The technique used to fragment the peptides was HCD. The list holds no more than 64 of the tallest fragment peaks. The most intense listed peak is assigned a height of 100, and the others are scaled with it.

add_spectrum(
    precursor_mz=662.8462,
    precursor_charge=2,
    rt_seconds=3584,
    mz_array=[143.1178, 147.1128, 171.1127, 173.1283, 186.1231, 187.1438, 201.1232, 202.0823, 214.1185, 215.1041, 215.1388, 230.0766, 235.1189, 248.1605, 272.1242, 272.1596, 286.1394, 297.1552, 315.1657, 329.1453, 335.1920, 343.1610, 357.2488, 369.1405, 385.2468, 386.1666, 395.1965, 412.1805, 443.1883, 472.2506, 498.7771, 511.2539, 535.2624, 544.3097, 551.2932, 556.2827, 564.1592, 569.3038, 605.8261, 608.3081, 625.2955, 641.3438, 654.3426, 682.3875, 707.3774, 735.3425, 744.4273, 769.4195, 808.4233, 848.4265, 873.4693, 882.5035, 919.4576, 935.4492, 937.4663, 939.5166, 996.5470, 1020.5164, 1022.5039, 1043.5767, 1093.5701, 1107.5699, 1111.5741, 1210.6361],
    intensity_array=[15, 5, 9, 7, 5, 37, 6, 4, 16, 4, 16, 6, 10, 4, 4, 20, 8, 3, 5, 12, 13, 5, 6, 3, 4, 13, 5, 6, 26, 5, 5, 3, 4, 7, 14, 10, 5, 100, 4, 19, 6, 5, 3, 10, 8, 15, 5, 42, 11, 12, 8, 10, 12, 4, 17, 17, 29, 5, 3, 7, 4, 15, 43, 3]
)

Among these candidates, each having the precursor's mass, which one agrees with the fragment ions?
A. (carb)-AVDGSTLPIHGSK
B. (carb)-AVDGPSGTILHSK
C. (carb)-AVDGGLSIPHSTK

Option C. Count of matched b and y ions: 11 for A, 11 for B and 18 for C.

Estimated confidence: 99%
Assignments: 569.3038 (y5) | 1111.5741 (y11) | 769.4195 (y7) | 996.5470 (y10) | 443.1883 (b5) | 939.5166 (y9) | 214.1185 (b2) | 143.1178 (int. GL-CO) | 551.2932 (y5-H2O) | 335.1920 (y3) | 386.1666 (b4) | 329.1453 (b3) | 882.5035 (y8) | 235.1189 (int. PH) | 682.3875 (y6) | 171.1127 (int. GL) | 173.1283 (int. LS-CO) | 230.0766 (int. DGG) | 201.1232 (int. LS) | 625.2955 (b7-H2O) | 498.7771 (y10++) | 186.1231 (a2) | 147.1128 (y1) | 472.2506 (y4) | 343.1610 (int. DGGL) | 315.1657 (int. GGLS) | 1093.5701 (y11-H2O) | 248.1605 (y2) | 272.1242 (int. VDG) | 605.8261 (y12++) | 215.1041 (int. VD) | 1210.6361 (y12)
Probable co-eluting peptide: TLGIETVGGVM(ox)TK, charge 2, m/z 661.36; its peaks: 215.1388 (b2) | 272.1596 (b3) | 385.2468 (b4) | 395.1965 (y3) | 608.3081 (y6) | 707.3774 (y7) | 808.4233 (y8) | 937.4663 (y9) | 1107.5699 (y11)